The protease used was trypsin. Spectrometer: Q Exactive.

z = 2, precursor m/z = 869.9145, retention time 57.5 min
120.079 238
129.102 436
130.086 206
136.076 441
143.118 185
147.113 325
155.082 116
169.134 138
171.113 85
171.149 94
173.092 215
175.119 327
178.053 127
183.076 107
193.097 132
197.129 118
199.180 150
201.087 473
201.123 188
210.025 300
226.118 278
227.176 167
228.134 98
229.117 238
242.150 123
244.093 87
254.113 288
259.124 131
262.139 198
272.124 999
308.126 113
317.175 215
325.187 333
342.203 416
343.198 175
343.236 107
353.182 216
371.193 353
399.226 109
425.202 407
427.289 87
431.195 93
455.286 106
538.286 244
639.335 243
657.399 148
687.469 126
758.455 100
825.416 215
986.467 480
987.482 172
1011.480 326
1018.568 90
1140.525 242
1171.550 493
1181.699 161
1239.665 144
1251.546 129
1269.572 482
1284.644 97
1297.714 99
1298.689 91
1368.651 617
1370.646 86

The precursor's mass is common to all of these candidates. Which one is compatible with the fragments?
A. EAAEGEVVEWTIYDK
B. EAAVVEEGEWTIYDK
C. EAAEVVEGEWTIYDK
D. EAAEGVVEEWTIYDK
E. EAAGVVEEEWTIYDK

B, peptide EAAVVEEGEWTIYDK. The counts of b and y ions that match are 8 for A, 12 for B, 10 for C, 8 for D and 8 for E.

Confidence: 99%
Peak assignments: 129.102 (y1-H2O+), 130.086 (y1-NH3+), 136.076 (Imm-Y), 143.118 (internal-AV-CO), 147.113 (y1+), 171.113 (internal-AV), 173.092 (a2+), 183.076 (b2-H2O+), 201.087 (b2+), 201.123 (internal-VE-CO), 229.117 (internal-VE), 242.150 (internal-AAV), 254.113 (b3-H2O+), 262.139 (y2+), 272.124 (b3+), 343.198 (a4+), 353.182 (b4-H2O+), 371.193 (b4+), 399.226 (internal-AVVE), 425.202 (y3+), 538.286 (y4+), 639.335 (y5+), 825.416 (y6+), 1011.480 (y8+), 1140.525 (y9+), 1251.546 (y10-H2O+), 1269.572 (y10+)